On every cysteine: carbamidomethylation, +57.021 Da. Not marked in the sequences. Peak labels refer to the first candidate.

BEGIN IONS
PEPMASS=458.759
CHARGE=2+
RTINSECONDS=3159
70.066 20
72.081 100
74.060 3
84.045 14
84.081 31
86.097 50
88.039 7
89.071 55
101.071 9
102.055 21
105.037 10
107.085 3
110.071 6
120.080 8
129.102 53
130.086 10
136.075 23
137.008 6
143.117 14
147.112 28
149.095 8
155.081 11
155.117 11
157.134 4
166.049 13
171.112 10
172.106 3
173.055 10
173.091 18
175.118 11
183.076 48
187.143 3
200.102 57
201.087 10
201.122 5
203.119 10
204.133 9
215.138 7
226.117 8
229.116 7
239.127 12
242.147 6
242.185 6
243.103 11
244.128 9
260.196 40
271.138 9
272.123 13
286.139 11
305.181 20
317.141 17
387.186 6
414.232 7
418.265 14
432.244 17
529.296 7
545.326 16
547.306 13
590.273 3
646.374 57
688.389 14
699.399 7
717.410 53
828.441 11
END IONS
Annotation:
147.11	y1 +K
260.20	y2 +L
432.24	y4 +GD
545.33	y5 +L
646.37	y6 +T
717.41	y7 +A
200.10	b2 +AQ
271.14	b3 +A
129.10	y1-H2O
130.09	y1-NH3
242.19	y2-H2O
414.23	y4-H2O
699.40	y7-H2O
828.44	y8-NH3
183.08	b2-NH3
172.11	a2
286.14	int LGD
387.19	int TLGD
74.06	immonium T
84.05	immonium Q-NH3
84.08	immonium K-NH3
86.10	immonium L/I
88.04	immonium D
101.07	immonium Q
Potential peptides:
- AQATLGDLK | 99%
Theoretical neutral mass: 915.5025 Da; Share of listed intensity explained: 50%; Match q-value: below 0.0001; Organism: Macaca mulatta; Stretches of unproven order: A1-Q2, G6-D7

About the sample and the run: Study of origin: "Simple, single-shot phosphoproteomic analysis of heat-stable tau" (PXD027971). Organisms in this study: Macaca mulatta and Rattus norvegicus. Sample conditions: material: dorsolateral prefrontal cortex; time: 7 years of age; age group: young; extract: heat-stable fraction, total lysate (unenriched). Proteolysis: trypsin. Source instrument: Q Exactive.